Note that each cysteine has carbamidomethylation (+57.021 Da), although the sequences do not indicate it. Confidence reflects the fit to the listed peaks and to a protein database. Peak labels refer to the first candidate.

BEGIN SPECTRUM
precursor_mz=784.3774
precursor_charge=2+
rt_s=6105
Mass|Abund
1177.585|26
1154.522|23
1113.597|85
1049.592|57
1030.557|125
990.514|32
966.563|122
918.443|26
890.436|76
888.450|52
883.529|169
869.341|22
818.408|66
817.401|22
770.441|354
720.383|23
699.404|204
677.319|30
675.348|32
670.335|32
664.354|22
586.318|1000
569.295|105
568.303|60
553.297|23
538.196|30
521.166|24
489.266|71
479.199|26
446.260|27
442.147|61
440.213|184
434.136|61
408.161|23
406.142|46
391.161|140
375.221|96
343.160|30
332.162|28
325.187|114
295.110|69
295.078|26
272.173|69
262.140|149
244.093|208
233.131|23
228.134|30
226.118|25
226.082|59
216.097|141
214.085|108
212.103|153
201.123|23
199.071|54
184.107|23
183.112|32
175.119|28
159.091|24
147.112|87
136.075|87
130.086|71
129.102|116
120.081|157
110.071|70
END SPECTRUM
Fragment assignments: 120.08 immonium F, 129.10 y1-H2O+, 130.09 y1-NH3+, 147.11 y1+, 184.11 internal-PN-CO, 212.10 internal-PN, 216.10 a2+, 226.08 b2-H2O+, 228.13 internal-NL, 244.09 b2+, 262.14 y2+, 295.08 internal-M[Oxidation]M[Oxidation], 295.11 internal-FM[Oxidation], 325.19 internal-LPN, 332.16 internal-M[Oxidation]IA, 343.16 internal-NLD, 375.22 y3+, 391.16 b3+, 408.16 internal-M[Oxidation]M[Oxidation]I, 440.21 internal-PNLD, 442.15 internal-FM[Oxidation]M[Oxidation], 479.20 internal-M[Oxidation]M[Oxidation]IA, 489.27 y4+, 521.17 b4-NH3+, 538.20 b4+, 568.30 y5-H2O+, 569.30 y5-NH3+, 586.32 y5+, 699.40 y6+, 770.44 y7+, 869.34 b7+, 883.53 y8+, 918.44 b8-CH4SO+, 966.56 y9-CH4SO+, 1030.56 y9+, 1113.60 y10-CH4SO+, 1177.59 y10+
Possible sequences:
- NEFM[Oxidation]M[Oxidation]IALPNLDK: 99%
Modified residues: oxidation on M4 and oxidation on M5
Molecular formula: C68H110N16O22S2
Theoretical neutral mass: 1566.7422 Da
Mass error: -1.2 ppm
Backbone bonds with an ion: 11 of 12
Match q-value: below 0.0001
Protein match: KMO (MEDL_57438, A0A8S3UJH0)
Position in protein: 207-219
Species: Mytilus edulis
Observed mass: 1566.740 Da

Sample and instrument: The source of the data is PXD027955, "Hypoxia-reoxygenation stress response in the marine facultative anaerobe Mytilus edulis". This sample is of Mytilus edulis origin. Digestion enzyme: trypsin. Instrument used: Q Exactive.